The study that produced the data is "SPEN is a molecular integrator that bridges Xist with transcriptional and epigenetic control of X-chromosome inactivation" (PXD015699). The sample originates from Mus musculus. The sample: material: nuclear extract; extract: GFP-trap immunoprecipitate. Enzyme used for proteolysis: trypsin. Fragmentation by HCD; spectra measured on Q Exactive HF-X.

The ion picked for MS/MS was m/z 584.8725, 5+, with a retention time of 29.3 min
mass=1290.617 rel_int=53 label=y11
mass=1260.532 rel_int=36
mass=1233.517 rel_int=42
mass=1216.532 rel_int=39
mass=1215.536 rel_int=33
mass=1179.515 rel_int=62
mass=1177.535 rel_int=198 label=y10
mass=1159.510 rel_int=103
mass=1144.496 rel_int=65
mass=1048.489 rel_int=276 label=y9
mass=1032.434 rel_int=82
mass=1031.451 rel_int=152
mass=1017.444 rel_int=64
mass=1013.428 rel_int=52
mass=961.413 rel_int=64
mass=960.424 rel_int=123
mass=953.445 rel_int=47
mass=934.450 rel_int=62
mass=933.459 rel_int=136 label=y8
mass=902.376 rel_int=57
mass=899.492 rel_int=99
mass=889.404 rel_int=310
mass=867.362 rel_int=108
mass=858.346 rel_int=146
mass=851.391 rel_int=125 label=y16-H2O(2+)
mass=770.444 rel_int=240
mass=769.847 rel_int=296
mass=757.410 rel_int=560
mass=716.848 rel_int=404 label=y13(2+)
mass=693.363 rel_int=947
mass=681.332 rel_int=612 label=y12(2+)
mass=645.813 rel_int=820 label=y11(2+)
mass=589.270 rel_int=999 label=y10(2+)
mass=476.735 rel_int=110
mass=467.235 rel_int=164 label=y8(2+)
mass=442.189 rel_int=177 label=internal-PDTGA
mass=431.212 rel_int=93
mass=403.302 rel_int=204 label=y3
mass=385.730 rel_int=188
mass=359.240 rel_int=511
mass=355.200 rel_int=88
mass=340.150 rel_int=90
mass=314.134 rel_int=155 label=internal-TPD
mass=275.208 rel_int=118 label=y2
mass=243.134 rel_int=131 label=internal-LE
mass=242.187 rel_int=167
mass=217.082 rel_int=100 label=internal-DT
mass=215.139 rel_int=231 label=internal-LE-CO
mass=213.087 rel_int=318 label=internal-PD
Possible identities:
- GTPDTGAASEEKGDTAAALEDDNEGDKKK | good
Mods: none
Precursor mass error: +1.5 ppm
Bond coverage: 8 of 28
Protein match: Eukaryotic translation initiation factor 5B (Eif5b, Q05D44)
Protein's organism: Mus musculus